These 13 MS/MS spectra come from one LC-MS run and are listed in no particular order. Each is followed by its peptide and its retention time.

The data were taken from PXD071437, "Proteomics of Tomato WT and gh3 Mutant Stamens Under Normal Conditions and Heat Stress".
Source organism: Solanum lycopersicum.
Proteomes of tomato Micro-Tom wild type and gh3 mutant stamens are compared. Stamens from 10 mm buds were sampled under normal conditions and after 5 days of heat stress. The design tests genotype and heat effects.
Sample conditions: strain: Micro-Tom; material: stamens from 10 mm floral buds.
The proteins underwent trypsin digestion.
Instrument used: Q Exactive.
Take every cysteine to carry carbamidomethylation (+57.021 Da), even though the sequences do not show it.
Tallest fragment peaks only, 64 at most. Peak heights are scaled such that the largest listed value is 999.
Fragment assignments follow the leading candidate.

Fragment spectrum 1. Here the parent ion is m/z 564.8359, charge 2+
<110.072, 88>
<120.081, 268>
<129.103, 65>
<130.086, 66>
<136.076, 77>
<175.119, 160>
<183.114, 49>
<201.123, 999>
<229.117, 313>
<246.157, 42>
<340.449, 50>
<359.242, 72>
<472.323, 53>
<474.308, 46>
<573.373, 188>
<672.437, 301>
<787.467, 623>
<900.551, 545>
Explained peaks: y1 +R (175.119) | y2 +A (246.157) | y3 +I (359.242) | y4 +L (472.323) | y5 +T (573.373) | y6 +V (672.437) | y7 +D (787.467) | y8 +I (900.551) | b2 +DI (229.117) | a2 (201.123)
Matches:
* DIIDVTLIAR (99%)
Recorded at 82.4 min

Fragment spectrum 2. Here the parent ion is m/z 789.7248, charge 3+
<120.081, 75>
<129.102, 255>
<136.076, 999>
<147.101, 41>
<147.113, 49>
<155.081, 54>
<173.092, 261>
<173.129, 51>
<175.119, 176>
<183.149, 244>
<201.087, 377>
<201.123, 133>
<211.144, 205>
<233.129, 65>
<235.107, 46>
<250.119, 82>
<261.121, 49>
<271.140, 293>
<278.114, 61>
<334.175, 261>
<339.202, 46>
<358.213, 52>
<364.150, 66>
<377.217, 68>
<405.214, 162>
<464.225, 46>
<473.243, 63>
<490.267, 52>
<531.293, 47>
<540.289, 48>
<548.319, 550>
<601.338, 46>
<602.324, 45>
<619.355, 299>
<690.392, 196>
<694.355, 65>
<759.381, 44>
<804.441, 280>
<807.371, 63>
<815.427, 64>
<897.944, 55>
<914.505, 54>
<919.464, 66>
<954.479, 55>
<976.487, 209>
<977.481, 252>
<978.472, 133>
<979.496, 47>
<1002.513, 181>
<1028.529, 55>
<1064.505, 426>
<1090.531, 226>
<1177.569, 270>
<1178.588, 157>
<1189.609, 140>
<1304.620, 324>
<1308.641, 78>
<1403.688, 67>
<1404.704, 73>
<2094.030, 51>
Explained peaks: y1 +R (175.119) | y4 +PLY (548.319) | y5 +A (619.355) | y6 +A (690.392) | y7 +N (804.441) | y8 +D (919.464) | y9 +G (976.487) | y10 +N (1090.531) | y11 +V (1189.609) | y12 +D (1304.620) | y13 +V (1403.688) | y18^2 (1002.513) | b2 +AE (201.087) | b3 +Y (364.150) | b10 (1178.588) | y4-17 (531.293) | y5-17 (602.324) | a2 (173.092) | int. PI-28 (183.149) | int. PI (211.144) | int. YP-28 (233.129) | int. YP (261.121) | int. VNG (271.140) | int. PIF (358.213) | int. FDKV (490.267) | int. PIFDK (601.338) | imm F (120.081) | imm Y (136.076)
Matches:
* AEYPIFDKVDVNGDNAAPLYR (99%)
Recorded at 75.9 min

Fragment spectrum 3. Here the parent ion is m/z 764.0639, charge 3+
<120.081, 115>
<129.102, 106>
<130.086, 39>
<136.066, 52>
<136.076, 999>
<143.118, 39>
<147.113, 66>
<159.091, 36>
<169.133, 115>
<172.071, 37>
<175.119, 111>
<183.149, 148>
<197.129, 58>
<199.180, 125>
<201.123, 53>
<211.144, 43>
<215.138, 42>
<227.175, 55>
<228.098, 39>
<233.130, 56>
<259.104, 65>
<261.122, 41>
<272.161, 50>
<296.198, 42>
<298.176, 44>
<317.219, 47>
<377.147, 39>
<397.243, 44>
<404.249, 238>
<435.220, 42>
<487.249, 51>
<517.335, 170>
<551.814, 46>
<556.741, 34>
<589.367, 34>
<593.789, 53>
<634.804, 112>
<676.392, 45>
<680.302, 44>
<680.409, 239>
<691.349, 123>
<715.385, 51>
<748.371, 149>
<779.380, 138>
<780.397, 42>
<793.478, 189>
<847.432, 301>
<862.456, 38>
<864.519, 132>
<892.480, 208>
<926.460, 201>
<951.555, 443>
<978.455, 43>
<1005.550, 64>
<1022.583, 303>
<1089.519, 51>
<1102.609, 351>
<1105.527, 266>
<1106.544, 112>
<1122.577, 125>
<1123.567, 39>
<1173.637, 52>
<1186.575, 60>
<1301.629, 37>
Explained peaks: y1 +K (147.113) | y3 +AV (317.219) | y4 +S (404.249) | y5 +I (517.335) | y6 +Y (680.409) | y7 +L (793.478) | y8 +A (864.519) | y9 +S (951.555) | y10 +A (1022.583) | b2 +VP (197.129) | b3 +V (296.198) | b4 +T (397.243) | b6 +MY (691.349) | b7 +G (748.371) | b8 +V (847.432) | b11 +SGN (1105.527) | y1-18 (129.102) | y1-17 (130.086) | y10-17 (1005.550) | a2 (169.133) | int. GN (172.071) | int. VT (201.123) | int. SGN (259.104) | int. SAL (272.161) | int. PVT (298.176) | imm Y (136.076)
Matches:
* VPVTMYGVSGNYASALYISAVK (99%)
Recorded at 89.8 min

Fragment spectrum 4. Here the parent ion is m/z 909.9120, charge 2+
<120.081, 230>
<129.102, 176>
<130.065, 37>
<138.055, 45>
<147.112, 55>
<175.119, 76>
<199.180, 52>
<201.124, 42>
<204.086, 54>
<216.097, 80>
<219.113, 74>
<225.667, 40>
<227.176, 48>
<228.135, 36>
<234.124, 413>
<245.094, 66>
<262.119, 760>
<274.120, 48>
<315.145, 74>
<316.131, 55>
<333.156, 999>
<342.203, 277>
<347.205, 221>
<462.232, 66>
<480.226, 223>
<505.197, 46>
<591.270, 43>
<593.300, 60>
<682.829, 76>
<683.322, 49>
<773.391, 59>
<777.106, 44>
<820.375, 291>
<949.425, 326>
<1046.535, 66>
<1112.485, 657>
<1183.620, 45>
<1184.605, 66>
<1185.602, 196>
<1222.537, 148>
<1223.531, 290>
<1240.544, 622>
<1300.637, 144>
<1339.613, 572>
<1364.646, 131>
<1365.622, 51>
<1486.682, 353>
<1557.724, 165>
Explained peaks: y1 +R (175.119) | y3 +AT (347.205) | y4 +D (462.232) | y5 +E (591.270) | y7 +TQ (820.375) | y8 +E (949.425) | y9 +Y (1112.485) | y10 +Q (1240.544) | y11 +V (1339.613) | y12 +F (1486.682) | y13 +A (1557.724) | b2 +NF (262.119) | b3 +A (333.156) | b4 +F (480.226) | y10-18 (1222.537) | y10-17 (1223.531) | b2-17 (245.094) | b3-18 (315.145) | b3-17 (316.131) | a2 (234.124) | int. FA (219.113) | int. VQ (228.135) | imm F (120.081)
Matches:
* NFAFVQYETQEDATR (90%)
Recorded at 67.1 min

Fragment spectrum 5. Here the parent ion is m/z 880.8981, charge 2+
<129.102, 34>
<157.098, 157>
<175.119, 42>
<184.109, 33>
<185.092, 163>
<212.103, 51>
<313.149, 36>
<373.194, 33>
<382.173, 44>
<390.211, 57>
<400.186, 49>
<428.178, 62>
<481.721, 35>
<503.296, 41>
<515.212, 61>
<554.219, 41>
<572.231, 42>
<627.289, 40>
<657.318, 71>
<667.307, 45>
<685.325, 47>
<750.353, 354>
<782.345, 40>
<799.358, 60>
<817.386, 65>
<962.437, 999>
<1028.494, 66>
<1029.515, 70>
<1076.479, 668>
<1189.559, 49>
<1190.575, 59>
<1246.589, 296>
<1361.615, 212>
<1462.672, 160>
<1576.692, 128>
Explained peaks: y1 +R (175.119) | y3 +NT (390.211) | y4 +I (503.296) | y6 +SC (750.353) | y8 +PD (962.437) | y8^2 (481.721) | y9 +N (1076.479) | y10 +I (1189.559) | y11 +G (1246.589) | y12 +D (1361.615) | y13 +T (1462.672) | y14 +N (1576.692) | b2 +SP (185.092) | b4 +NT (400.186) | b5 +D (515.212) | b6 +G (572.231) | b7 +I (685.325) | b8 +N (799.358) | b4-18 (382.173) | b6-18 (554.219) | b7-18 (667.307) | b8-17 (782.345) | a2 (157.098) | a7 (657.318) | int. PN-28 (184.109) | int. PN (212.103) | int. PNT (313.149) | int. PNTD (428.178)
Matches:
* SPNTDGINPDSCINTR (99%)
Recorded at 44.0 min

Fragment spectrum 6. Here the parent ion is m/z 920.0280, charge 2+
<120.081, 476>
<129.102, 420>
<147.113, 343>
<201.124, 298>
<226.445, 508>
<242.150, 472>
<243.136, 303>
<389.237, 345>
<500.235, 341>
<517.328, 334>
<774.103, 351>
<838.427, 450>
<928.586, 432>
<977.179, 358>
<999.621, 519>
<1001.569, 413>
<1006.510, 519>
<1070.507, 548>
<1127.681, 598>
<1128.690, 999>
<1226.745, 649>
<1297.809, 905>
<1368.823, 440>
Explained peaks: y1 +K (147.113) | y3 +LE (389.237) | y4 +K (517.328) | y8 (928.586) | y9 +A (999.621) | y10 +Q (1127.681) | y11 +V (1226.745) | y13 +AA (1368.823) | y1-18 (129.102) | a2 (201.124) | int. AAV (242.150) | int. IE (243.136)
Matches:
* LDIEAAVQALNALKLEK (90%)
Recorded at 102.6 min

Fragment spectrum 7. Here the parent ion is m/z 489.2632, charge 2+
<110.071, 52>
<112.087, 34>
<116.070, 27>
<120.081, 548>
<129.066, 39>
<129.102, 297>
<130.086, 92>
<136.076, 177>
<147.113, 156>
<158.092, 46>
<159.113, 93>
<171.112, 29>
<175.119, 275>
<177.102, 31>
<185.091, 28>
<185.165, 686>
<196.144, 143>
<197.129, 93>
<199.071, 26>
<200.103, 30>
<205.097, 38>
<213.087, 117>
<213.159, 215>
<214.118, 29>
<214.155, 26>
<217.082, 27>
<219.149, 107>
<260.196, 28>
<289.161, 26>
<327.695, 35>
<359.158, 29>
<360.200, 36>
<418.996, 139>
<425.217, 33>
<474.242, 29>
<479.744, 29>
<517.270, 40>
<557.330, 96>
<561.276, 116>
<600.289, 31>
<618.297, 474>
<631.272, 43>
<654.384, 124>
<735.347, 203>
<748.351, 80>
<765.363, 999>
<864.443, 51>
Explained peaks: y1 +R (175.119) | y2 +N (289.161) | y3 +A (360.200) | y4 +N (474.242) | y5 +S (561.276) | y6 +G (618.297) | y7 +F (765.363) | y8 +V (864.443) | b2 +LV (213.159) | y1-17 (158.092) | y6-18 (600.289) | a2 (185.165) | int. FG-28 (177.102) | int. FG (205.097) | imm R-17 (112.087) | imm F (120.081)
Matches:
* LVFGSNANR (99%)
Recorded at 40.3 min

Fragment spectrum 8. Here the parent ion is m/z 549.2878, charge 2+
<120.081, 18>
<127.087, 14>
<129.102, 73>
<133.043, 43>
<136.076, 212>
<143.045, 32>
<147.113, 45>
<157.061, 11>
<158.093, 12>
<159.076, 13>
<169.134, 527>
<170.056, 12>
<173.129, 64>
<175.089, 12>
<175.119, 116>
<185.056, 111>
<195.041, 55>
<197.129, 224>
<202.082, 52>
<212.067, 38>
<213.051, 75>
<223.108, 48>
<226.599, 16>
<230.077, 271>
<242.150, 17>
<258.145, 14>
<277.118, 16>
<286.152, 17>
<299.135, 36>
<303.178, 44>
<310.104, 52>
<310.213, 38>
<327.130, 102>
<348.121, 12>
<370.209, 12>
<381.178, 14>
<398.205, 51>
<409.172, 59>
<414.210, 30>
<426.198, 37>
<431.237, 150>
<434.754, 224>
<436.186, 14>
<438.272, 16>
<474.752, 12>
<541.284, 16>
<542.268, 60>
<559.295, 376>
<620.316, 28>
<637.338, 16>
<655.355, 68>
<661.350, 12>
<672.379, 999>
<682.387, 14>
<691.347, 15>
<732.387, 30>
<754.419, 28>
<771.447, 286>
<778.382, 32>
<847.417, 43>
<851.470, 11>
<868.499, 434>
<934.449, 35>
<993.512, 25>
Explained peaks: y1 +R (175.119) | y2 +Q (303.178) | y3 +Q (431.237) | y4 +Q (559.295) | y5 +L (672.379) | y6 +V (771.447) | y7 +P (868.499) | y7^2 (434.754) | b2 +DN (230.077) | b3 +P (327.130) | b4 +V (426.198) | y1-17 (158.093) | y2-17 (286.152) | y3-17 (414.210) | y4-18 (541.284) | y4-17 (542.268) | y5-17 (655.355) | y6-17 (754.419) | y7-17 (851.470) | b2-18 (212.067) | b2-17 (213.051) | b3-17 (310.104) | b4-17 (409.172) | a2 (202.082) | a3 (299.135) | a4 (398.205) | int. PV-28 (169.134) | int. PV (197.129) | int. LQ (242.150) | int. PVL (310.213) | int. LQQ (370.209) | int. PVLQ (438.272)
Matches:
* DNPVLQQQR (99%)
Apparently also in the isolation window: YSDALSDAQK (2+, m/z 549.26): y1 (147.113) | y6 (661.350) | y7 (732.387) | y8 (847.417) | y9 (934.449)
Recorded at 31.0 min

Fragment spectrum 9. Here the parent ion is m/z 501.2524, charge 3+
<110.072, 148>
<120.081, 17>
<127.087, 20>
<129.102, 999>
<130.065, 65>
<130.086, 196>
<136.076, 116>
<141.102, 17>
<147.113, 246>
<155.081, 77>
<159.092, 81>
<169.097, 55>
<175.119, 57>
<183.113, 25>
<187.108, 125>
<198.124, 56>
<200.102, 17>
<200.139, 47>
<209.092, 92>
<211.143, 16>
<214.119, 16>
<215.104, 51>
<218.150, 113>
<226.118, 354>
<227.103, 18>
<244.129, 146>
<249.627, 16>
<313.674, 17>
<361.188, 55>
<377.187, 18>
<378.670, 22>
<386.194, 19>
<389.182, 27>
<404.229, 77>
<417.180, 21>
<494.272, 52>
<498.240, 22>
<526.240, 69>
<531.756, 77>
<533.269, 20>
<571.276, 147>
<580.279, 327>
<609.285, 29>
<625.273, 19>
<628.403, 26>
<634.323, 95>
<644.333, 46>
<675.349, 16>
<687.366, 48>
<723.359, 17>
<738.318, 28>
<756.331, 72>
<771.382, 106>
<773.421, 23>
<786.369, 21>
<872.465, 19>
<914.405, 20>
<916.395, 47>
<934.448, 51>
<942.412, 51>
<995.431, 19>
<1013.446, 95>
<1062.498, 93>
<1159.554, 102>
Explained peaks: y1 +K (147.113) | y2 +A (218.150) | y3 +W (404.229) | y4 +E (533.269) | y5 +T (634.323) | y6 +H (771.382) | y6^2 (386.194) | y7 +Y (934.448) | y9 +GA (1062.498) | y9^2 (531.756) | y10 +P (1159.554) | y10^2 (580.279) | y11^2 +K (644.333) | b2 +VD (215.104) | y1-18 (129.102) | y1-17 (130.086) | y2-18 (200.139) | y6-18^2 (377.187) | y10-18^2 (571.276) | a2 (187.108) | int. PG-28 (127.087) | int. PG (155.081) | int. PGA (226.118) | int. DK (244.129) | int. PGAY (389.182) | int. TEW (417.180) | int. PGAYH (526.240) | imm H (110.072) | imm Y (136.076) | imm W (159.092)
Matches:
* VDKPGAYHTEWAK (99%)
Recorded at 34.7 min

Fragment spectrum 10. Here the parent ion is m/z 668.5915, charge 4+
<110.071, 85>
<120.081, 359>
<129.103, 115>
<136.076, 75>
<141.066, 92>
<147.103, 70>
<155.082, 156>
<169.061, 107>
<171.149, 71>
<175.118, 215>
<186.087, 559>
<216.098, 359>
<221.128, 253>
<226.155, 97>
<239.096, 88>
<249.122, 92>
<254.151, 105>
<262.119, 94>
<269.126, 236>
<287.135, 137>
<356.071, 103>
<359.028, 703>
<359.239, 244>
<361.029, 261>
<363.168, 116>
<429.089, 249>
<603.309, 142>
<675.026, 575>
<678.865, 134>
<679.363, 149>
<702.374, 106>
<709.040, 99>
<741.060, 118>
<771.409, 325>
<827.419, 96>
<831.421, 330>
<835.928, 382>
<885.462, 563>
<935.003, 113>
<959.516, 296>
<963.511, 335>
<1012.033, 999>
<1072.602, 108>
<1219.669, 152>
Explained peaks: y1 +R (175.118) | y3 +AL (359.239) | y5 +ED (603.309) | y6 +V (702.374) | y7 +E (831.421) | y8 +K (959.516) | y9 +L (1072.602) | y10 +F (1219.669) | y11^2 +H (678.865) | y13^2 +NA (771.409) | y14^2 +E (835.928) | y15^2 +V (885.462) | y16^2 +V (935.003) | y17^2 +G (963.511) | y18^2 +P (1012.033) | y18^3 (675.026) | b2 +AN (186.087) | b3 +T (287.135) | y14-17^2 (827.419) | b2-17 (169.061) | b3-18 (269.126) | int. PG (155.082) | int. NT (216.098) | int. TF-28 (221.128) | int. TF (249.122) | int. PGV (254.151) | int. FN (262.119) | int. NTF (363.168) | imm H (110.071) | imm F (120.081) | y11^2 M+1 (679.363)
Matches:
* ANTFNTPGVVENAHFLKEVEDALR (99%)
Recorded at 92.8 min

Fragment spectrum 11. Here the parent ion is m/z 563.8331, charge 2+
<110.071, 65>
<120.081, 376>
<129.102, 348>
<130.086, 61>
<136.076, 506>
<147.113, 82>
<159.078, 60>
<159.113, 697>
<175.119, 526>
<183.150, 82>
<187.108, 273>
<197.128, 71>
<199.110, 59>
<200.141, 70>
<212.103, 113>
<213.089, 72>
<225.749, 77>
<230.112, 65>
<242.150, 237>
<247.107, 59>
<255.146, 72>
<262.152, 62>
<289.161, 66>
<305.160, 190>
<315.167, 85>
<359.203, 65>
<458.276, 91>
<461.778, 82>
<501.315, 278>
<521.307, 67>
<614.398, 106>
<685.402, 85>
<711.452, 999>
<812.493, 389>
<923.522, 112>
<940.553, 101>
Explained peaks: y1 +R (175.119) | y2 +N (289.161) | y4 +LV (501.315) | y5 +I (614.398) | y6 +P (711.452) | y7 +T (812.493) | y8 +Q (940.553) | b2 +SV (187.108) | b3 +Q (315.167) | y8-17 (923.522) | y8-18^2 (461.778) | a2 (159.113) | int. TP (199.110) | int. QT-18 (212.103) | int. QT (230.112)
Matches:
* SVQTPILVNR (99%)
Recorded at 51.3 min

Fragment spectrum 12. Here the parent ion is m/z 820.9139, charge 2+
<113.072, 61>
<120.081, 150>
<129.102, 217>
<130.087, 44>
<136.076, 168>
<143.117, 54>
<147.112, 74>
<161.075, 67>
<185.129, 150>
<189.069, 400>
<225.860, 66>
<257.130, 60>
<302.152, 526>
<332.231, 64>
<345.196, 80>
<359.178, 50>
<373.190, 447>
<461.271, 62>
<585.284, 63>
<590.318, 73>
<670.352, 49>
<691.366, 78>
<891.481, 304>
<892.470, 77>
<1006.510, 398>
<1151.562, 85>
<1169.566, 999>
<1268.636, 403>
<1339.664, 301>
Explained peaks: y1 +K (147.112) | y3 +GK (332.231) | y4 +E (461.271) | y5 +E (590.318) | y6 +T (691.366) | y8 +SL (891.481) | y9 +D (1006.510) | y10 +Y (1169.566) | y10^2 (585.284) | y11 +V (1268.636) | y12 +A (1339.664) | y12^2 (670.352) | b2 +GM (189.069) | b3 +L (302.152) | b4 +A (373.190) | y1-18 (129.102) | y1-17 (130.087) | y10-18 (1151.562) | a2 (161.075) | a4 (345.196) | int. LA (185.129) | imm Y (136.076)
Matches:
* GMLAVYDSLTEEGKK (99%)
Recorded at 70.6 min

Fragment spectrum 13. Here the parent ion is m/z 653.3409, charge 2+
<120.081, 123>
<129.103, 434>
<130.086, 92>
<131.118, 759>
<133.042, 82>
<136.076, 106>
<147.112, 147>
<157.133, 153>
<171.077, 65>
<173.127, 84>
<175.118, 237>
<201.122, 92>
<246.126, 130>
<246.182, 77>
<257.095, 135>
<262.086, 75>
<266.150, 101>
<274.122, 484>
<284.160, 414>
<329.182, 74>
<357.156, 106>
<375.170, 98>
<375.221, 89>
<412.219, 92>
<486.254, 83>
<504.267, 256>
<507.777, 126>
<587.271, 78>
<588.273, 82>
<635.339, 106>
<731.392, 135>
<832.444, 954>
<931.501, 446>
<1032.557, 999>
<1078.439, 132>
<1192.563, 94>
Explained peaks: y1 +K (147.112) | y2 +V (246.182) | y3 +E (375.221) | y4 +E (504.267) | y6 +QV (731.392) | y7 +T (832.444) | y8 +V (931.501) | y9 +T (1032.557) | b2 +LC (274.122) | b3 +T (375.170) | y1-18 (129.103) | y1-17 (130.086) | y4-18 (486.254) | y9-18^2 (507.777) | b3-18 (357.156) | a2 (246.126) | int. TV-28 (173.127) | int. TV (201.122) | int. CT (262.086) | int. VTQ (329.182) | imm C(cam) (133.042)
Matches:
* LCTVTQVEEVK (99%)
Recorded at 46.7 min